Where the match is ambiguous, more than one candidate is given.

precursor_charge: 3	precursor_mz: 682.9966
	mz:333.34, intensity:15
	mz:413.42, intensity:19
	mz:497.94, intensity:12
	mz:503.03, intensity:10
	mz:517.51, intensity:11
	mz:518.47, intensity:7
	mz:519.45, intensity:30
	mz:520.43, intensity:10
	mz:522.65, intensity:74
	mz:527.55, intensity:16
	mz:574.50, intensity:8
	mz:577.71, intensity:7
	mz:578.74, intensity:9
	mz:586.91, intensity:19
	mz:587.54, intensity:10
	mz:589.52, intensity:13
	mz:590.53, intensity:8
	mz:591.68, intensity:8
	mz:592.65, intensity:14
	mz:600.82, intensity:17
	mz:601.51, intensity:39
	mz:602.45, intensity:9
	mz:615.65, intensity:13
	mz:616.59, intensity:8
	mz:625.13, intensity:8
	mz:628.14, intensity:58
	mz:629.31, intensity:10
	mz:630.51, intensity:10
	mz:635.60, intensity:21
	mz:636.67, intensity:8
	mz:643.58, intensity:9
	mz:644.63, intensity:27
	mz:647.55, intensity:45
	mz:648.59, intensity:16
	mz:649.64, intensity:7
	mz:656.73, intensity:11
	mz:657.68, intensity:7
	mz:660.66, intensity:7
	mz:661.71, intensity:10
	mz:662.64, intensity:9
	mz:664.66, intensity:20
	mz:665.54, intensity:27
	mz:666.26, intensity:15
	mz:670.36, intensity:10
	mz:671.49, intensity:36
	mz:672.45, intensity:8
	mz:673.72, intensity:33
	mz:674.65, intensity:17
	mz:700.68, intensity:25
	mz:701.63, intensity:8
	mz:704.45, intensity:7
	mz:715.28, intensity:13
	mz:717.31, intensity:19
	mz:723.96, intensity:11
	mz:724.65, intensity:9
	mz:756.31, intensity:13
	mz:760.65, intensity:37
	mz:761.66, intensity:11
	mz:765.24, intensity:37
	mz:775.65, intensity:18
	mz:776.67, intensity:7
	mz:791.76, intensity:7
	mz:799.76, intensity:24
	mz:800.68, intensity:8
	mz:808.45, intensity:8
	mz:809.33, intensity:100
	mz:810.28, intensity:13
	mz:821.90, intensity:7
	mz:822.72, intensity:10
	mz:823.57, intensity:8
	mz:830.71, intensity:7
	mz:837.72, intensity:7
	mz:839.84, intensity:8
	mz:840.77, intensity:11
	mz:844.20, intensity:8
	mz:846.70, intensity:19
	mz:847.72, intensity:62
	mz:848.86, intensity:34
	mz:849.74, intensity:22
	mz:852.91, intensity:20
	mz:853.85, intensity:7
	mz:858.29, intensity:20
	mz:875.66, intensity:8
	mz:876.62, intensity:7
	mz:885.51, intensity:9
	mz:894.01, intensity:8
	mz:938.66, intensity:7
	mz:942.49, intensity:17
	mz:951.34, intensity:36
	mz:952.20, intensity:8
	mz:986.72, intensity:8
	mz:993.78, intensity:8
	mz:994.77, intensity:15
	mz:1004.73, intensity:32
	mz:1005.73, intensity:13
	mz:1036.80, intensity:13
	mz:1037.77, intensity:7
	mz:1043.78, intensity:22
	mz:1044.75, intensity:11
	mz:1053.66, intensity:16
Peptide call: LSHELNEDDFSLQSVWK (prob. 99%)
PTMs: none
Backbone bonds with an ion: 9 of 16
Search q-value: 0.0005
Explained peaks:
* 333.34 = y2
* 497.94 = y8^2+
* 519.45 = y4
* 520.43 = y4 iso1
* 527.55 = b9^2+
* 644.63 = b11^2+
* 647.55 = y5
* 648.59 = y5 iso1
* 760.65 = y6
* 761.66 = y6 iso1
* 765.24 = b13^2+
* 808.45 = b14^2+
* 847.72 = y7
* 848.86 = y7 iso1
* 858.29 = b15^2+
* 938.66 = b8
* 951.34 = b16^2+
* 994.77 = y8
* 1053.66 = b9

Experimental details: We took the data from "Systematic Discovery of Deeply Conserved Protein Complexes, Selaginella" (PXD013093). Source species: Selaginella moellendorffii. Sample conditions: run type: fraction series; material: green tissue; extract: native protein extract, size exclusion chromatography; fraction: SEC fraction 23. Protease used: trypsin. Measurements were performed with Orbitrap Fusion Lumos as the instrument. Expect fragment mass errors of up to 0.5 m/z.